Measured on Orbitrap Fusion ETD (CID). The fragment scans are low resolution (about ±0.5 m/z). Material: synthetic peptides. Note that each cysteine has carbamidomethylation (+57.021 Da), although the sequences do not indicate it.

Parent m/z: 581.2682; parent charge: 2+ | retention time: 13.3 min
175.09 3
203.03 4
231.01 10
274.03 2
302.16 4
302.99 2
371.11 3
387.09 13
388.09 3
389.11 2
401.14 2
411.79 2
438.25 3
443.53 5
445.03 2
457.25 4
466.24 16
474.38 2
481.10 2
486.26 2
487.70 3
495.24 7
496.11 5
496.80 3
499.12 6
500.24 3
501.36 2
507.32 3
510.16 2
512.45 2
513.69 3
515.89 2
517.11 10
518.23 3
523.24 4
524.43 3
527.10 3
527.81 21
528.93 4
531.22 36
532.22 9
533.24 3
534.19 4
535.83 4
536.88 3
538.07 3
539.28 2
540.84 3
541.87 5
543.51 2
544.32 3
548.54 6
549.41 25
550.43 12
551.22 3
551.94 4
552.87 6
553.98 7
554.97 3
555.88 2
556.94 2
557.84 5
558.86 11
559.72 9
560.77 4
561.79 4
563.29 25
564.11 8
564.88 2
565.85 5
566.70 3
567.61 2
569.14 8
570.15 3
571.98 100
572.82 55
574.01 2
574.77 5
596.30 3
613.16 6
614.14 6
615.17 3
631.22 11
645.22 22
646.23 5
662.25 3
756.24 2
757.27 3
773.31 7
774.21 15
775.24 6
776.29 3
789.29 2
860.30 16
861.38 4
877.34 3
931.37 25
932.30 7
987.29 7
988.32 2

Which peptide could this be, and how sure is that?
TEASQNPCVR - 99%

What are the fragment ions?
175.09,y1
531.22,y4
645.22,y5
773.31,y6
387.09,y6++
860.30,y7
931.37,y8
466.24,y8++
231.01,b2
517.11,b5
631.22,b6
987.29,b9
756.24,y6-NH3
371.11,b4-H2O
499.12,b5-H2O
613.16,b6-H2O
203.03,a2
571.98,prec-H2O++
518.23,b5 M+1
532.22,y4 M+1
646.23,y5 M+1
861.38,y7 M+1
932.30,y8 M+1
988.32,b9 M+1

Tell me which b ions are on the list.
b2, b5, b6 and b9.

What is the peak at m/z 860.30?
m/z 860.30 represents y7, namely the last 7 residues (SQNPCVR), charge 1+.

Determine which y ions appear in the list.
y1, y4, y5, y6, y7 and y8.

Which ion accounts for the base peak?
That's prec-H2O++ at m/z 571.98, in other words the whole peptide after loss of water.